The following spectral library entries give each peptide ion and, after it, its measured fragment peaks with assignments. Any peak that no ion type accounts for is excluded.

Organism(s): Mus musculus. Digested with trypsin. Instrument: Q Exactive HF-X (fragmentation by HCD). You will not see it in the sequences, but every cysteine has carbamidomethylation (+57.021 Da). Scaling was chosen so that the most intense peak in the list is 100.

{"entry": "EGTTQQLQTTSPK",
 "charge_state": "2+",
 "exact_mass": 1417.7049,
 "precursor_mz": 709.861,
 "mz_values": [101.07, 129.10, 130.09, 147.11, 185.09, 187.07, 230.11, 244.17, 270.11, 331.20, 371.16, 499.21, 506.77, 533.29, 627.28, 661.35, 774.44, 885.48, 902.49, 1013.52, 1030.55, 1131.61, 1132.60],
 "intensity_values": [13, 18, 11, 11, 10, 12, 27, 80, 24, 38, 25, 16, 14, 62, 19, 71, 84, 20, 100, 18, 41, 15, 17],
 "ann": ["imm. Q", "y1-H2O", "y1-NH3", "y1", "internal SP", "b2", "internal TQ", "y2", "b3-H2O", "y3", "b4-H2O", "b5-H2O", "y9-H2O++", "y5", "b6-H2O", "y6", "y7", "y8-NH3", "y8", "y9-NH3", "y9", "y10", "y10 iso1"]}
ID confidence: almost certain